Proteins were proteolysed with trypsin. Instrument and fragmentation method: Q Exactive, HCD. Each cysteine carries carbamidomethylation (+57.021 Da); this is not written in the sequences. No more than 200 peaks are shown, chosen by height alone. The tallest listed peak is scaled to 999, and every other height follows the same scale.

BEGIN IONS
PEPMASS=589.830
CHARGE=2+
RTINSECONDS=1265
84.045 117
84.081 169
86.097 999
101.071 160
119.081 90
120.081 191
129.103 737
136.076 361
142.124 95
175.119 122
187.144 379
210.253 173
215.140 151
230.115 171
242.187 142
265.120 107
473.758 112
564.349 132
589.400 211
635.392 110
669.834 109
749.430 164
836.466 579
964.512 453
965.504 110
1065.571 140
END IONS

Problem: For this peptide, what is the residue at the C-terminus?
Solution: Tyrosine, written Y.

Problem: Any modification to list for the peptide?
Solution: No, none.

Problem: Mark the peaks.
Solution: 84.045 imm(Q-NH3), 86.097 imm(L/I), 101.071 imm(Q), 136.076 imm(Y), 187.144 a2, 215.140 b2, 230.115 internal-TQ, 473.758 y8-H2O++, 564.349 y4, 635.392 y5, 749.430 y6, 836.466 y7, 964.512 y8, 1065.571 y9

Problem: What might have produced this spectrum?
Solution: {"ITQSNAILRY": 0.99}

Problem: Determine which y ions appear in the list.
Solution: y4, y5, y6, y7, y8 and y9.

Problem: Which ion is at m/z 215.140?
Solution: m/z 215.140 is identified as b2, representing the first 2 residues (IT), charge 1+.